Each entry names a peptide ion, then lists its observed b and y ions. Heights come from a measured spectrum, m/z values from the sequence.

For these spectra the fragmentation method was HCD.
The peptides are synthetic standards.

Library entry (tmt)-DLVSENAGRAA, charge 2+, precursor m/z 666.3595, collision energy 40
161.092:13 = y2
345.197:100 = b1
374.215:6 = y4
445.252:11 = y5
458.281:57 = b2
557.350:50 = b3
559.295:29 = y6
586.317:20 = b9^2+
644.382:29 = b4
688.337:6 = y7
773.424:36 = b5
775.369:25 = y8
874.438:24 = y9
887.467:29 = b6
958.504:11 = b7
987.522:56 = y10
1015.526:12 = b8

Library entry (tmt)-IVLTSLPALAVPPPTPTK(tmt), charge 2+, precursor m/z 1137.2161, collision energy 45
343.254:100 = b1
376.276:30 = y1
442.323:99 = b2
477.323:8 = y2
555.407:63 = b3
574.376:90 = y3
656.454:53 = b4
675.424:15 = y4
743.486:62 = b5
772.477:35 = y5
856.570:30 = b6
869.529:72 = y6
953.623:3 = b7
966.582:26 = y7
1024.660:11 = b8
1137.745:4 = b9
1208.782:2 = b10

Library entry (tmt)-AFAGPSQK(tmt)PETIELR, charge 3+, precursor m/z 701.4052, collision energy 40
175.119:69 = y1
288.203:100 = y2
301.207:67 = b1
417.246:7 = y3
448.276:55 = b2
519.313:41 = b3
530.330:5 = y4
576.334:51 = b4
607.869:7 = y8^2+
623.371:43 = b8^2+
631.377:25 = y5
671.898:4 = y9^2+
673.387:2 = b5
715.414:3 = y10^2+
736.419:18 = b10^2+
760.419:15 = y6
763.941:13 = y11^2+
786.943:18 = b11^2+
792.451:15 = y12^2+
827.970:13 = y13^2+
843.485:6 = b12^2+
857.473:64 = y7
888.478:15 = b7
901.504:11 = y14^2+
908.006:10 = b13^2+
964.548:7 = b14^2+
1214.731:5 = y8
1245.736:1 = b8
1342.788:2 = y9
1429.821:6 = y10
1526.874:4 = y11
1583.895:5 = y12
1654.932:1 = y13

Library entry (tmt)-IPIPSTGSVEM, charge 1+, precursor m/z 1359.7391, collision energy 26
343.254:27 = b1
440.307:3 = b2
553.391:56 = b3
623.271:3 = y6
737.476:6 = b5
807.355:74 = y8
838.524:8 = b6
895.545:4 = b7
920.439:2 = y9
982.577:9 = b8
1017.492:100 = y10
1081.646:18 = b9
1210.688:22 = b10

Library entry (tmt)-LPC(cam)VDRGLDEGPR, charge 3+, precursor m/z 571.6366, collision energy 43
175.119:40 = y1
272.172:10 = y2
329.193:89 = y3
343.254:100 = b1
440.307:4 = b2
450.238:26 = y8^2+
458.236:90 = y4
485.771:7 = b6^2+
507.752:1 = y9^2+
514.281:3 = b7^2+
570.823:3 = b8^2+
573.263:14 = y5
600.338:25 = b3
628.337:46 = b9^2+
637.301:3 = y11^2+
685.828:20 = y12^2+
686.347:15 = y6
692.858:8 = b10^2+
699.406:5 = b4
721.369:7 = b11^2+
743.368:24 = y7
769.895:2 = b12^2+
814.433:8 = b5

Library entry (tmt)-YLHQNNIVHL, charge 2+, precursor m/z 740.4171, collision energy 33
269.161:88 = y2
368.229:15 = y3
393.234:11 = b1
443.243:18 = b5^2+
500.264:100 = b6^2+
506.318:13 = b2
556.806:60 = b7^2+
606.340:17 = b8^2+
643.377:19 = b3
674.870:23 = b9^2+
771.435:12 = b4
885.478:5 = b5
999.521:26 = b6
1112.605:28 = b7
1211.673:26 = b8

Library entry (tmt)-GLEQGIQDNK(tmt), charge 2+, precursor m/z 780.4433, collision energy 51
287.192:100 = b1
376.276:12 = y1
400.276:42 = b2
490.319:16 = y2
529.318:47 = b3
605.346:3 = y3
657.377:25 = b4
714.398:17 = b5
733.404:1 = y4
827.482:1 = b6

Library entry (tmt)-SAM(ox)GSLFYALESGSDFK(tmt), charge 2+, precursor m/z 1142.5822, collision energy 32
317.202:18 = b1
376.276:31 = y1
388.239:21 = b2
523.344:100 = y2
535.275:11 = b3
592.296:4 = b4
638.371:11 = y3
679.328:13 = b5
725.403:9 = y4
782.425:18 = y5
792.412:20 = b6
869.457:42 = y6
939.481:20 = b7
998.499:26 = y7
1102.544:13 = b8
1111.583:33 = y8
1173.581:11 = b9
1182.620:27 = y9
1286.665:8 = b10
1345.684:18 = y10
1415.708:4 = b11
1492.752:11 = y11
1605.836:3 = y12
1749.890:4 = y14
1761.820:4 = b15

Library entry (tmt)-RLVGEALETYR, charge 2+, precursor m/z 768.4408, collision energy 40
175.119:100 = y1
338.182:18 = y2
386.271:29 = b1
392.748:13 = b5^2+
428.266:13 = b6^2+
439.230:33 = y3
484.808:22 = b7^2+
549.329:23 = b8^2+
599.853:8 = b9^2+
681.357:9 = y5
752.394:24 = y6
784.488:23 = b5
855.525:12 = b6
938.458:13 = y8
1037.526:12 = y9
1097.652:12 = b8
1150.610:20 = y10